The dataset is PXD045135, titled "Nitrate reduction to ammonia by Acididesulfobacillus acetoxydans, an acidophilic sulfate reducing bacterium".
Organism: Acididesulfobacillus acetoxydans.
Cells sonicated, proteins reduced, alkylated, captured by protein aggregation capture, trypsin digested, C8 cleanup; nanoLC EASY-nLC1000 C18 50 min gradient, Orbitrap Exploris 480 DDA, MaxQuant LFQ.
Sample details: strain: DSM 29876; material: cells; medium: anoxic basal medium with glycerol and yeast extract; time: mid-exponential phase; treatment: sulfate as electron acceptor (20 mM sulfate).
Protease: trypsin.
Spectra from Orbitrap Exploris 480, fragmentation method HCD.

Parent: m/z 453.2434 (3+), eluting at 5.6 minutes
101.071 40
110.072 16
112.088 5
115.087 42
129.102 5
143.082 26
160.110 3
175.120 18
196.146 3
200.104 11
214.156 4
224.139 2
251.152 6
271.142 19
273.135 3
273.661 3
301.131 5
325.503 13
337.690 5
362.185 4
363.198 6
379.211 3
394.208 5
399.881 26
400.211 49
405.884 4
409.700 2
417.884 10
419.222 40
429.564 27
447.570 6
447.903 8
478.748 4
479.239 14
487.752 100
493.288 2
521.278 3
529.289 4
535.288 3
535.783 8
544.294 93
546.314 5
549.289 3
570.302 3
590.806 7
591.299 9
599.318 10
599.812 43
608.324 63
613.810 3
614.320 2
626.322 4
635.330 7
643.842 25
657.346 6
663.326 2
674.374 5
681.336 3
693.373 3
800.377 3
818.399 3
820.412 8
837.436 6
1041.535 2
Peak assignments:
* 487.752 = y8(2+)
* 544.294 = y9(2+)
* 608.324 = y10(2+)
* 599.812 = y10-NH3(2+)
* 115.087 = a2
* 419.222 = y7(2+)
* 101.071 = immonium Q
* 429.564 = y11(3+)
* 143.082 = b2
* 643.842 = y11(2+)
* 271.142 = b3
* 175.120 = y1
* 110.072 = immonium H
* 479.239 = y8-NH3(2+)
* 200.104 = internal AQ
* 599.318 = y10-H2O(2+)
* 447.903 = prec-NH3(3+)+i
* 535.783 = y9-NH3(2+)
* 820.412 = y7-NH3
* 635.330 = y11-NH3(2+)
* 447.570 = prec-NH3(3+)
* 363.198 = y9(3+)
* 657.346 = y6-NH3
* 837.436 = y7
* 251.152 = internal LH
* 674.374 = y6
* 337.690 = y6(2+)
* 301.131 = internal HY
* 546.314 = y5
* 112.088 = immonium R-NH3
* 529.289 = y5-NH3
* 405.884 = y10(3+)
* 478.748 = y8-H2O(2+)
* 273.661 = y5(2+)
* 379.211 = internal QLH
* 535.288 = y9-H2O(2+)
* 273.135 = internal HY-CO
Candidate: AAQLHYQGTGRR
Reliability: 99%
Competing matches: none
Mods: none | Elemental formula: C57H92N22O17 | Calculated mass: 1356.7011 Da | Precursor mass error: +5.4 ppm | Share of listed intensity explained: 80% | Backbone bonds with an ion: 8 of 11 | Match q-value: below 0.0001 | From protein: Small ribosomal subunit protein uS9 (rpsI, A0A8S0W201) | Location: 2-13 | Taxon: Acididesulfobacillus acetoxydans | Precursor neutral mass: 1356.708 Da